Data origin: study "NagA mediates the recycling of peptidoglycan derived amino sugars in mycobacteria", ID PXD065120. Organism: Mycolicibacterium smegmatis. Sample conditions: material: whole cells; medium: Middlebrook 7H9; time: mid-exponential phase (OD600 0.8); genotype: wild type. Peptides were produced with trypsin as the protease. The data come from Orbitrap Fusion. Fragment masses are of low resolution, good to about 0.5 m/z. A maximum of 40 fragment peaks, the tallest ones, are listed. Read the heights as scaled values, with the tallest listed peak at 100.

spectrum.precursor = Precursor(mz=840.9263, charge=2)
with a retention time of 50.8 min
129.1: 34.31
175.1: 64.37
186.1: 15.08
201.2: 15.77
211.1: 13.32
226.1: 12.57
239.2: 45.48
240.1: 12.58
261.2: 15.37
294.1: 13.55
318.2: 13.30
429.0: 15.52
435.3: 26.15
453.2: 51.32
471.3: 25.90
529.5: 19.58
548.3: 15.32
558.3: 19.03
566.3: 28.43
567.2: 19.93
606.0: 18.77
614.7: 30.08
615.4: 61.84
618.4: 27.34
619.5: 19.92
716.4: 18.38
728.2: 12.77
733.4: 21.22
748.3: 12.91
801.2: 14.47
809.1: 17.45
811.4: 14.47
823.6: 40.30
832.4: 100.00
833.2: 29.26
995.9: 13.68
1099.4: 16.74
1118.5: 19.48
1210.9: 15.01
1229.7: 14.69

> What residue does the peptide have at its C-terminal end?
The residue is arginine (R).

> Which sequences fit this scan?
HTVDLPGIDDTWRR (confidence 99%)

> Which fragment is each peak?
175.1 y1; 211.1 a2; 239.2 b2; 435.3 b4-H2O; 453.2 b4; 548.3 b5-H2O; 558.3 y9²⁺; 566.3 b5; 606.0 y10-H2O²⁺; 614.7 y10²⁺; 618.4 y4; 716.4 y5-NH3; 733.4 y5; 832.4 parent-H2O²⁺

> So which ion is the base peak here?
The identity of the m/z 832.4 peak is parent-H2O²⁺: the whole peptide after loss of water.

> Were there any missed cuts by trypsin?
missed=1; after R13.

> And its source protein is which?
Amidohydrolase 2 (MSMEI_0612, I7FDU9), residues 266 to 279.